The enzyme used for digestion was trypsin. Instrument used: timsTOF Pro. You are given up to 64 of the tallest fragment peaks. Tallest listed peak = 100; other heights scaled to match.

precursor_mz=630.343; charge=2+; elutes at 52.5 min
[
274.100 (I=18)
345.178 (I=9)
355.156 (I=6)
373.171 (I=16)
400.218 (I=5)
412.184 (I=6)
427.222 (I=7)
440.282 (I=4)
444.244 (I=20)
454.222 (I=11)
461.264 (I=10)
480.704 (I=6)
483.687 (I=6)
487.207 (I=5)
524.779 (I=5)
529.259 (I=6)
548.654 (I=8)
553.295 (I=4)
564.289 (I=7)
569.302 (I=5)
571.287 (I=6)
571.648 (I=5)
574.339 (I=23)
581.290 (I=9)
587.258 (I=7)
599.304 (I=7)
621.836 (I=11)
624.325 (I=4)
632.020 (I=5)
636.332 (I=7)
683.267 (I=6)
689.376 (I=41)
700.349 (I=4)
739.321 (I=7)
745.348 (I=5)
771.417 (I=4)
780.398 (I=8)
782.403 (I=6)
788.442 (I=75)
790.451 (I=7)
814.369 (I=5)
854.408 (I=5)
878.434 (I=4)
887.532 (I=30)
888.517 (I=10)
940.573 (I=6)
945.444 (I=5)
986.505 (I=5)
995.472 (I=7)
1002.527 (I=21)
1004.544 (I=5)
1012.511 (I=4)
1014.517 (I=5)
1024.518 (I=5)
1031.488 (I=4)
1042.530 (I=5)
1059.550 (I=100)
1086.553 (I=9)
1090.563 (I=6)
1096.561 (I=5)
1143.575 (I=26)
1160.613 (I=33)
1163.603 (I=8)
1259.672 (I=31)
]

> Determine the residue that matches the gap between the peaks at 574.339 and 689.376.
They sit 115.037 apart, and that matches aspartate (D) (residue mass 115.027).

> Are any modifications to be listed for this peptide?
None.

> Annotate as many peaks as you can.
y(4)	461.264
y(5) +L	574.339
y(6) +D	689.376
y(7) +V	788.442
y(8) +V	887.532
y(9) +D	1002.527
y(10) +G	1059.550
y(11) +T	1160.613
b(4)	373.171
y(4)-NH3	444.244
y(7)-NH3	771.417
y(10)-NH3	1042.530
y(11)-NH3	1143.575
b(4)-H2O	355.156
b(5)-H2O	454.222
b(6)-H2O	553.295
b(11)-NH3	1096.561
prec-NH3^2	621.836
prec	1259.672
internal TGD	274.100

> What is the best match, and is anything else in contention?
1. VTGDVVDLNSLK (99%)